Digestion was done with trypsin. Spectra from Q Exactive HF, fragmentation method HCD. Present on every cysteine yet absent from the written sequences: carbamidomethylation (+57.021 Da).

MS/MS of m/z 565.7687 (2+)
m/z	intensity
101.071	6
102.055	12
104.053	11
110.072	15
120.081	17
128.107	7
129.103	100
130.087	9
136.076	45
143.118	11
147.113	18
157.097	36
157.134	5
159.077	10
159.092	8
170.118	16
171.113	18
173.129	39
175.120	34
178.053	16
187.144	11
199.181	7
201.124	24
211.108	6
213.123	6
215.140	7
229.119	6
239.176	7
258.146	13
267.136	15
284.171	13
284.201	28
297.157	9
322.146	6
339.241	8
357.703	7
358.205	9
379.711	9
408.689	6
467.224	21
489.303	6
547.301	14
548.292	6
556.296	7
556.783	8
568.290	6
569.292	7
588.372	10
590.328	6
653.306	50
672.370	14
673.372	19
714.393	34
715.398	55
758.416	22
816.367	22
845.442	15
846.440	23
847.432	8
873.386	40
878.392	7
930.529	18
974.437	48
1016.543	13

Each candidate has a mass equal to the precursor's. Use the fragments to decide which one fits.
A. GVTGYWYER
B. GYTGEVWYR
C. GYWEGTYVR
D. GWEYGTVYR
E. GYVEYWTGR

A
Count the b and y ions that match: 9 for A, 2 for B, 1 for C, 1 for D and 1 for E.

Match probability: 0.99
Marked peaks:
mz,ion
175.120,y1 +R
467.224,y3 +YE
653.306,y4 +W
816.367,y5 +Y
408.689,y5 2+
873.386,y6 +G
974.437,y7 +T
157.097,b2 +GV
258.146,b3 +T
297.157,b4-H2O
129.103,a2
102.055,E immonium
136.076,Y immonium
159.092,W immonium